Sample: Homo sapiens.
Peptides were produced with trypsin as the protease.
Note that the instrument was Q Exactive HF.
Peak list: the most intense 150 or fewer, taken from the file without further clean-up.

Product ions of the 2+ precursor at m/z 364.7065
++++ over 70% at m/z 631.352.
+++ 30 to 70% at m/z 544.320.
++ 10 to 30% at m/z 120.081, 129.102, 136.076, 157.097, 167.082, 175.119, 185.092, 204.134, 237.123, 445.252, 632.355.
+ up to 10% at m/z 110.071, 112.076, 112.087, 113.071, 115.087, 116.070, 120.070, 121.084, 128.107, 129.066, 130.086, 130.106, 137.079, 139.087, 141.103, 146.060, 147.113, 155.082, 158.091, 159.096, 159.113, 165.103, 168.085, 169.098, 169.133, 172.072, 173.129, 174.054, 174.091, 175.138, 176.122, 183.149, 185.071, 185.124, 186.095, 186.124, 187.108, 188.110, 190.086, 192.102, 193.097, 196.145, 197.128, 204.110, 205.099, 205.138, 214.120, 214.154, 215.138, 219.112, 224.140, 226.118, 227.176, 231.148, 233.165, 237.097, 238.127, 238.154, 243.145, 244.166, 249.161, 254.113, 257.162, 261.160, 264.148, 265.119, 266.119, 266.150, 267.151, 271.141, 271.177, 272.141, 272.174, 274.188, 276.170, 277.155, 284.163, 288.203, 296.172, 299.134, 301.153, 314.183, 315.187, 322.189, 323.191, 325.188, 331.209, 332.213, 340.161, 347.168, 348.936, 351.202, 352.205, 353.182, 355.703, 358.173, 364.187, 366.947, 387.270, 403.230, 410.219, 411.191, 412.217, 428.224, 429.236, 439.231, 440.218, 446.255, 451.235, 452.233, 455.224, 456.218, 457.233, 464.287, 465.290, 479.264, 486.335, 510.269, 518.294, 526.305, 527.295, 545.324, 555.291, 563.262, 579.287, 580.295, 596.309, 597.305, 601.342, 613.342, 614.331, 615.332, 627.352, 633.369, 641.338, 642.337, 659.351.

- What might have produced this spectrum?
  #1 PSVNGVR - firm, 99%

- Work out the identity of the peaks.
  631.352 is y6; 544.320 is y5; 632.355 is y6 13C; 157.097 is a2; 175.119 is y1; 445.252 is y4; 185.092 is b2; 167.082 is b2-18; 545.324 is y5 13C; 428.224 is y4-17; 187.108 is internal SV; 331.209 is y3; 158.091 is y1-17; 614.331 is y6-17; 613.342 is y6-18; 271.141 is internal VNG; 446.255 is y4 13C; 159.113 is internal SV-28; 314.183 is y3-17; 172.072 is internal NG; 266.150 is b3-18; 527.295 is y5-17; 358.173 is internal SVNG; 112.087 is immonium R-17; 186.095 is b2 13C; 176.122 is y1 13C; 274.188 is y2; 257.162 is y2-17; 615.332 is y6-17 13C; 301.153 is internal SVN; 186.124 is internal VN-28; 332.213 is y3 13C; 214.120 is internal VN; 159.096 is y1-17 13C; 455.224 is b5; 284.163 is b3; 169.098 is internal SV-18; 168.085 is b2-18 13C; 264.148 is y5-17^2; 355.703 is precursor-18^2; 267.151 is b3-18 13C; 188.110 is internal SV 13C; 315.187 is y3-17 13C

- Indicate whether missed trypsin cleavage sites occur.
  No missed cleavages.

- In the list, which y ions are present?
  y1, y2, y3, y4, y5 and y6.

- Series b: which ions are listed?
  b2, b3 and b5.

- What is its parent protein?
  C-1-tetrahydrofolate synthase, cytoplasmic (MTHFD1, P11586), residues 481 to 487.